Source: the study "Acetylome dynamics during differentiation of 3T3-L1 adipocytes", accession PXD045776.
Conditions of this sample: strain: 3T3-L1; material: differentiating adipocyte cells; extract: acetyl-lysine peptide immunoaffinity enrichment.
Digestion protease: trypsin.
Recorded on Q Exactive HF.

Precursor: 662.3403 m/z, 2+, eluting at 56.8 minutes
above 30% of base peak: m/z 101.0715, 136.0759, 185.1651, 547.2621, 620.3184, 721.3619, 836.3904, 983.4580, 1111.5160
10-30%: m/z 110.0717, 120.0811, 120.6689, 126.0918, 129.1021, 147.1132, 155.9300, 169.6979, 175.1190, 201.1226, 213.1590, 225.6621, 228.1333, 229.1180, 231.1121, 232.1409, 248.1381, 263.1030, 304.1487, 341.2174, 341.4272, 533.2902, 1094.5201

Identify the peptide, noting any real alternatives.
LVQFDTSMK(ac)GR
Match confidence: 0.99
Lower-ranked matches: nothing close

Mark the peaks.
y1+ +R 175.12 | y2+ +G 232.14 | y4+ +MK(ac) 533.29 | y5+ +S 620.32 | y6+ +T 721.36 | y7+ +D 836.39 | y8+ +F 983.46 | y9+ +Q 1111.52 | b2+ +LV 213.16 | b3+ +Q 341.22 | y9-H2O++ 547.26 | a2+ 185.17 | internal VQ 228.13 | internal FD 263.10 | imm(Q) 101.07 | imm(F) 120.08 | imm(K(ac)-NH3) 126.09

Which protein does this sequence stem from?
Mitochondrial amidoxime reducing component 2 (Mtarc2, Q922Q1), residues 179 to 189.

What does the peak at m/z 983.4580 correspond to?
m/z 983.4580 is y8+: the last 8 residues (FDTSMKGR), charge 1+.

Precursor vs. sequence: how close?
Using the theoretical m/z of 662.3399, one obtains an error of +0.6 ppm.